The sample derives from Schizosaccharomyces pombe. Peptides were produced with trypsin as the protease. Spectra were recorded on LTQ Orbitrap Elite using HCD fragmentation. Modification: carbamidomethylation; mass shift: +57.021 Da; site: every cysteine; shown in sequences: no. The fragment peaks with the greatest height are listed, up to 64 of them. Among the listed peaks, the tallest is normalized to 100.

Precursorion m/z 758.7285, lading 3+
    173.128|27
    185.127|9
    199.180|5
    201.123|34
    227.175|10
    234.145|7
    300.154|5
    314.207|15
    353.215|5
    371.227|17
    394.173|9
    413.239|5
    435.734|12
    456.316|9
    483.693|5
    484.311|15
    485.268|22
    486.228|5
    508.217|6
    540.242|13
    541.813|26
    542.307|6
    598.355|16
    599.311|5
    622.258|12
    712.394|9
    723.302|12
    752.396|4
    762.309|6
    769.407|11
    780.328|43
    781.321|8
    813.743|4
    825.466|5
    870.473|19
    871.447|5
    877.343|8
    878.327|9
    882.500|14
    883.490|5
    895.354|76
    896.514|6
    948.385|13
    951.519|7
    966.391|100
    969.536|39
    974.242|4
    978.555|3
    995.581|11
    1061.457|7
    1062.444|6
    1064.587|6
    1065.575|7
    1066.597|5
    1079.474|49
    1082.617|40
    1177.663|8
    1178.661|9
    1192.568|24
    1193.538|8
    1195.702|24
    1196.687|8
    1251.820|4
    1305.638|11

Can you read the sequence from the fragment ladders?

The precursor is at m/z 758.7285, its charge is 3+, and its neutral mass is 2273.164 Da.

y ladder, read from the C-terminal end, beginning with water plus a proton (19.018):
y2 234.145: +215.127 = a gap that may be K + S (this step gives no order)
y3 394.173: +160.028 = C(+57.02)
y4 508.217: +114.044 = N
y5 622.258: +114.041 = N
y6 723.302: +101.044 = T
y7 780.328: +57.026 = G
y8 895.354: +115.026 = D
y9 966.391: +71.037 = A
y10 1079.474: +113.083 = L/I
y11 1192.568: +113.094 = L/I
y12 1305.638: +113.070 = L/I
From the last y ion up to MH+: 968.53 = an unread stretch

b ions, from the N-terminus, starting at a proton (1.007):
b2 201.123: +200.116 = a gap that may be L/I + S, or T + V (this step gives no order)
b3 314.207: +113.084 = L/I
b4 371.227: +57.020 = G
b5 484.311: +113.084 = L/I
b(n) 870.473: +386.162 = an unread stretch
b(n) 969.536: +99.063 = V
b(n) 1082.617: +113.081 = L/I
b(n) 1195.702: +113.085 = L/I

The steps fix [200.116 Da]LGL[386.162 Da]VLLLADGTNNC[215.127 Da], where a mass stands for residues that they leave open. Each L may be isoleucine.

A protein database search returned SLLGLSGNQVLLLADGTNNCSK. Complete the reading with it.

SL accounts for the 200.116 gap (calc. 200.116).
SGNQ accounts for the 386.162 gap (calc. 386.155).
SK accounts for the 215.127 gap (calc. 215.127).
Peptide mass: 2273.169 Da (calculated).

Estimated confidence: 99%
Peaks accounted for: 173.13 is a2; 185.13 is int. LA; 199.18 is int. LL-CO; 201.12 is b2; 227.18 is int. LL; 234.15 is y2; 300.15 is int. LAD; 314.21 is b3; 353.22 is b4-H2O; 371.23 is b4; 394.17 is y3; 413.24 is int. LLAD; 456.32 is a5; 483.69 is y9(2+); 484.31 is b5; 508.22 is y4; 540.24 is y10(2+); 622.26 is y5; 723.30 is y6; 762.31 is y7-H2O; 780.33 is y7; 870.47 is b9; 877.34 is y8-H2O; 878.33 is y8-NH3; 895.35 is y8; 948.39 is y9-H2O; 951.52 is b10-H2O; 966.39 is y9; 969.54 is b10; 1061.46 is y10-H2O; 1062.44 is y10-NH3; 1079.47 is y10; 1082.62 is b11; 1178.66 is b12-NH3; 1192.57 is y11; 1195.70 is b12; 1305.64 is y12